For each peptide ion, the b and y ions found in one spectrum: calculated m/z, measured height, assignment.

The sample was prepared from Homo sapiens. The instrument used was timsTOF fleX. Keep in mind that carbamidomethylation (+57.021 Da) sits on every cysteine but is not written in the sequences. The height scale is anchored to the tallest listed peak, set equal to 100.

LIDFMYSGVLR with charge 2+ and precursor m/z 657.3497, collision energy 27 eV
[342.202, 38] (b3)
[444.293, 42] (y4)
[489.271, 55] (b4)
[531.325, 88] (y5)
[620.311, 41] (b5)
[694.388, 71] (y6)
[783.375, 100] (b6)
[825.429, 95] (y7)
[972.497, 18] (y8)
[1026.496, 41] (b9)
[1087.524, 83] (y9)
[1200.608, 47] (y10)

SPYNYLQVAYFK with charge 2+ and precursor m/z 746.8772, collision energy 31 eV
[294.181, 100] (y2)
[348.155, 46] (b3)
[457.245, 51] (y3)
[462.198, 35] (b4)
[528.282, 71] (y4)
[625.262, 39] (b5)
[627.350, 14] (y5)
[738.346, 45] (b6)
[755.409, 8] (y6)
[866.404, 28] (b7)
[868.493, 81] (y7)
[965.473, 7] (b8)
[1031.556, 38] (y8)
[1036.510, 19] (b9)
[1145.599, 41] (y9)
[1308.662, 28] (y10)
[1346.642, 31] (b11)

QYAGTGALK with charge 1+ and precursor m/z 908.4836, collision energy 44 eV
[292.129, 15] (b2)
[546.325, 44] (y6)
[617.362, 95] (y7)
[762.378, 54] (b8)
[780.425, 100] (y8)

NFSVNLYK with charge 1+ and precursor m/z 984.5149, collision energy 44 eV
[423.260, 18] (y3)
[537.303, 92] (y4)
[675.346, 66] (b6)
[723.404, 100] (y6)
[838.409, 96] (b7)

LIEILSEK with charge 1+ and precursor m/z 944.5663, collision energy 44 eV
[227.175, 60] (b2)
[356.218, 88] (b3)
[363.187, 48] (y3)
[469.302, 68] (b4)
[476.271, 58] (y4)
[582.386, 100] (b5)
[589.356, 61] (y5)
[669.418, 60] (b6)
[718.398, 55] (y6)
[798.461, 64] (b7)

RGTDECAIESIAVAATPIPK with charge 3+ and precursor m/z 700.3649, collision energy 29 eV
[244.166, 38] (y2)
[430.204, 24] (b4)
[452.203, 88] (b8(2+))
[454.302, 16] (y4)
[516.724, 93] (b9(2+))
[534.327, 53] (y11(2+))
[555.350, 42] (y5)
[560.240, 70] (b10(2+))
[598.848, 26] (y12(2+))
[616.782, 45] (b11(2+))
[626.387, 69] (y6)
[652.301, 41] (b12(2+))
[697.424, 100] (y7)
[701.835, 47] (b13(2+))
[719.278, 22] (b6)
[737.354, 33] (b14(2+))
[790.315, 47] (b7)
[796.493, 25] (y8)
[823.396, 51] (b16(2+))
[867.530, 31] (y9)
[903.399, 30] (b8)
[928.465, 41] (b18(2+))
[976.991, 41] (b19(2+))
[980.614, 30] (y10)
[1032.442, 48] (b9)
[1067.646, 32] (y11)
[1119.474, 14] (b10)
[1196.688, 48] (y12)
[1232.558, 12] (b11)
[1303.595, 26] (b12)
[1473.700, 26] (b14)

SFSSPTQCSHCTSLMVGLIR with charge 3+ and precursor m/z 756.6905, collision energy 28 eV
[235.108, 49] (b2)
[322.140, 46] (b3)
[409.172, 49] (b4)
[458.309, 41] (y4)
[506.225, 41] (b5)
[557.377, 60] (y5)
[560.230, 100] (b10(2+))
[687.355, 52] (y12(2+))
[688.417, 43] (y6)
[690.769, 70] (b12(2+))
[801.502, 30] (y7)
[881.924, 33] (y15(2+))
[888.534, 48] (y8)
[895.361, 38] (b8)
[905.881, 48] (b16(2+))
[930.450, 61] (y16(2+))
[973.966, 87] (y17(2+))
[989.581, 38] (y9)
[1017.482, 48] (y18(2+))
[1149.612, 51] (y10)
[1467.563, 13] (b13)

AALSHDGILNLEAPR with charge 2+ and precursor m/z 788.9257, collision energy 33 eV
[343.198, 85] (b4)
[480.257, 51] (b5)
[595.283, 84] (b6)
[652.305, 80] (b7)
[699.378, 26] (y6)
[765.389, 71] (b8)
[812.462, 99] (y7)
[982.568, 86] (y9)
[992.516, 47] (b10)
[1097.595, 12] (y10)
[1234.643, 29] (b12)
[1234.654, 100] (y11)
[1305.680, 78] (b13)
[1321.686, 100] (y12)

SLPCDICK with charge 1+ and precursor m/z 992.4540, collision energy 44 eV
[307.143, 43] (y2)
[420.228, 42] (y3)
[535.254, 7] (y4)
[686.318, 45] (b6)
[792.338, 100] (y6)

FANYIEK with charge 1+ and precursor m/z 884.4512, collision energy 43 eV
[333.156, 62] (b3)
[389.239, 49] (y3)
[496.219, 72] (b4)
[552.303, 43] (y4)
[609.303, 93] (b5)
[666.346, 41] (y5)
[737.383, 57] (y6)
[738.346, 100] (b6)

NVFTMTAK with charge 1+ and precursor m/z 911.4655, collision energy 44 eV
[319.198, 45] (y3)
[450.238, 13] (y4)
[462.235, 28] (b4)
[593.275, 92] (b5)
[694.323, 67] (b6)
[698.354, 100] (y6)
[765.360, 88] (b7)

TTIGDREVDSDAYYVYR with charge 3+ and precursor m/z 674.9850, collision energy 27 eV
[316.187, 45] (b3)
[338.182, 46] (y2)
[373.208, 82] (b4)
[417.711, 63] (y6(2+))
[436.727, 55] (b8(2+))
[437.251, 46] (y3)
[475.224, 71] (y7(2+))
[494.241, 83] (b9(2+))
[518.740, 76] (y8(2+))
[576.254, 72] (y9(2+))
[595.270, 75] (b11(2+))
[600.314, 100] (y4)
[630.789, 52] (b12(2+))
[712.320, 55] (b13(2+))
[763.377, 52] (y5)
[793.852, 38] (b14(2+))
[834.414, 32] (y6)
[854.384, 58] (y14(2+))
[872.447, 16] (b8)
[910.926, 88] (y15(2+))
[949.441, 34] (y7)
[987.474, 42] (b9)
[1036.473, 54] (y8)
[1151.500, 16] (y9)
[1189.533, 7] (b11)
[1260.570, 21] (b12)
[1423.634, 60] (b13)

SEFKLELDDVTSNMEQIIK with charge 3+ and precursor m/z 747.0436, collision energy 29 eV
[438.236, 82] (y7(2+))
[532.276, 62] (y9(2+))
[588.793, 70] (b10(2+))
[734.372, 100] (b6)
[761.423, 89] (y6)
[875.466, 50] (y7)
[962.483, 39] (b8)
[962.498, 40] (y8)
[1063.545, 21] (y9)
[1077.510, 50] (b9)
[1176.578, 46] (b10)
[1609.741, 8] (b14)

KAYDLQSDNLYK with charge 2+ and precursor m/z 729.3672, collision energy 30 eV
[310.176, 83] (y2)
[363.203, 80] (b3)
[478.230, 66] (b4)
[537.303, 64] (y4)
[591.314, 64] (b5)
[652.330, 58] (y5)
[719.372, 100] (b6)
[739.362, 54] (y6)
[867.421, 43] (y7)
[921.431, 30] (b8)
[980.505, 81] (y8)
[1035.474, 52] (b9)
[1095.532, 60] (y9)
[1148.558, 60] (b10)
[1258.595, 46] (y10)
[1311.622, 47] (b11)
[1329.632, 42] (y11)